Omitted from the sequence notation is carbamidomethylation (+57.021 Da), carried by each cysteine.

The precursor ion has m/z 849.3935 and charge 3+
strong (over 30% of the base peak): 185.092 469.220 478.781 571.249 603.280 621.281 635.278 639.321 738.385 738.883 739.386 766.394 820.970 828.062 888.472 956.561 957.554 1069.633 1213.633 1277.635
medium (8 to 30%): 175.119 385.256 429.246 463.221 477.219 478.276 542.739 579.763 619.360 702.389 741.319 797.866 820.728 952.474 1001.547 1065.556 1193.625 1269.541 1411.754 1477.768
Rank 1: SPFHSM[Oxidation]LHMGQPDLWM[Oxidation]FSPIR, good; else SPFHSMLHM[Oxidation]GQPDLWM[Oxidation]FSPIR, speculative
These differ only in where the modification sits.
PTMs: oxidation on M6 and oxidation on M16 | Monoisotopic mass: 2545.1705 Da | Organism: Mus musculus | Neutral mass: 2545.159 Da
Peak assignments, assuming the first:
m/z 175.119: y1
m/z 185.092: b2
m/z 385.256: y3
m/z 469.220: b4
m/z 477.219: b8++
m/z 542.739: b9++
m/z 571.249: b10++
m/z 619.360: y5
m/z 635.278: b11++
m/z 639.321: y10++
m/z 702.389: y6-CH4SO
m/z 741.319: b13++
m/z 766.394: y6
m/z 797.866: b14++
m/z 828.062: precursor-CH4SO+++
m/z 888.472: y7-CH4SO
m/z 952.474: y7
m/z 1065.556: y8
m/z 1213.633: y10-CH4SO
m/z 1269.541: b11
m/z 1277.635: y10

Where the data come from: Organism of origin: Mus musculus. The sample: material: macrophages; treatment: interleukin-4; extract: K-ε-GG ubiquitin remnant peptide enrichment. The proteins underwent trypsin digestion. Instrument and fragmentation method: Q Exactive, HCD.